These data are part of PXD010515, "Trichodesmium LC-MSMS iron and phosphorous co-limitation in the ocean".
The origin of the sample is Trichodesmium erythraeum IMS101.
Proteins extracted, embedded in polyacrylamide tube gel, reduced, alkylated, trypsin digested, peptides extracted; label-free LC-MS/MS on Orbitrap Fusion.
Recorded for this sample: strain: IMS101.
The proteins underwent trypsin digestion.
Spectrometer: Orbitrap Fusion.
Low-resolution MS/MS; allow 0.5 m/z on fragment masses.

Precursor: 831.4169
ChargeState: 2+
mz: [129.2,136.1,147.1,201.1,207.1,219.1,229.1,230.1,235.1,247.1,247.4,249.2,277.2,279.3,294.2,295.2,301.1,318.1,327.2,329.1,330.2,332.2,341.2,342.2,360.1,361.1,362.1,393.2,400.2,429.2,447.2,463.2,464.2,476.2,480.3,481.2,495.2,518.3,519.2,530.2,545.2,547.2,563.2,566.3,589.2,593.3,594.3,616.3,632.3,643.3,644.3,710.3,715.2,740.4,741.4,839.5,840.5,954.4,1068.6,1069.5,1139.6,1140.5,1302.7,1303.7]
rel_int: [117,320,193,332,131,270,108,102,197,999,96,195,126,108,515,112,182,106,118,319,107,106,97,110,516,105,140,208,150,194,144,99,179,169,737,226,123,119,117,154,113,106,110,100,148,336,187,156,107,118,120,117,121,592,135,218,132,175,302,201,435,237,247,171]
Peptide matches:
1. MDIYANDVFISVFK: 0.99
Molecular formula: C78H116N16O22S
Error: +1.3 ppm
Bond coverage: 12 of 13
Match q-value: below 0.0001
Protein match: Fructose-1,6-bisphosphatase class 1 (fbp, Q118F5)
Position in protein: 88-101
Stretches of unproven order: M1-D2
Peaks accounted for: 147.1 -> y1, 294.2 -> y2, 393.2 -> y3, 480.3 -> y4, 593.3 -> y5, 740.4 -> y6, 839.5 -> y7, 954.4 -> y8, 1068.6 -> y9, 1139.6 -> y10, 1302.7 -> y11, 247.1 -> b2, 360.1 -> b3, 594.3 -> b5, 129.2 -> y1-H2O, 277.2 -> y2-NH3, 463.2 -> y4-NH3, 229.1 -> b2-H2O, 342.2 -> b3-H2O, 219.1 -> a2, 332.2 -> a3, 495.2 -> a4, 566.3 -> a5, 136.1 -> Y immonium, 361.1 -> b3 M+1, 481.2 -> y4 M+1, 741.4 -> y6 M+1, 840.5 -> y7 M+1, 1140.5 -> y10 M+1, 1303.7 -> y11 M+1